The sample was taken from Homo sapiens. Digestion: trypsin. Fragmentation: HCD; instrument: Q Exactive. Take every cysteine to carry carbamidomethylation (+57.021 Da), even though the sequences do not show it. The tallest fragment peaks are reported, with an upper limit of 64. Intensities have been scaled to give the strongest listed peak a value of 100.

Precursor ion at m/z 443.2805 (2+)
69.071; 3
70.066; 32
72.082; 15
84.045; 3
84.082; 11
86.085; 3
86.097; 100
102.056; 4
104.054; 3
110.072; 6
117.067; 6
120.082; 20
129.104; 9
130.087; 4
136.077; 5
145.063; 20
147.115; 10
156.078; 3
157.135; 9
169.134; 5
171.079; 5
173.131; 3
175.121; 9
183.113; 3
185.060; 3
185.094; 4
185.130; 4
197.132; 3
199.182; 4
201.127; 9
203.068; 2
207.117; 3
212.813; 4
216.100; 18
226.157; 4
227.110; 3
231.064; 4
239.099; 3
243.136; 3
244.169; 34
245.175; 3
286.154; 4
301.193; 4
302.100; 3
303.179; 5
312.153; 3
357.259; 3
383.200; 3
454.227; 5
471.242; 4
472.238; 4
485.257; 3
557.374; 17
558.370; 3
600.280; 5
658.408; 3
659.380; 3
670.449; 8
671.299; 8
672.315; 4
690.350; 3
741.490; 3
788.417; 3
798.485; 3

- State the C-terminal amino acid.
  That is lysine (K).

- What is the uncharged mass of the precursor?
  884.546 Da [(m/z − 1.00728) × 2].

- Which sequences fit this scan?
  SGAILSLPK
Posterior probability: 98%
Lower-ranked matches: none

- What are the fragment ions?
  * 147.115 = y1+
* 244.169 = y2+
* 357.259 = y3+
* 557.374 = y5+
* 670.449 = y6+
* 741.490 = y7+
* 145.063 = b2+
* 216.100 = b3+
* 129.104 = y1-H2O+
* 130.087 = y1-NH3+
* 226.157 = y2-H2O+
* 117.067 = a2+
* 157.135 = int. AI-CO
* 173.131 = int. LS-CO
* 183.113 = int. LS-H2O
* 185.130 = int. AI
* 201.127 = int. LS
* 70.066 = imm P
* 84.082 = imm K-NH3
* 86.097 = imm L/I

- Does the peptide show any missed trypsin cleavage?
  Missed cleavages: none.

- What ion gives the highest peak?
  The signal at m/z 86.097 is annotated imm L/I: the immonium ion of leucine or isoleucine.

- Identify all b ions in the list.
  b2 and b3.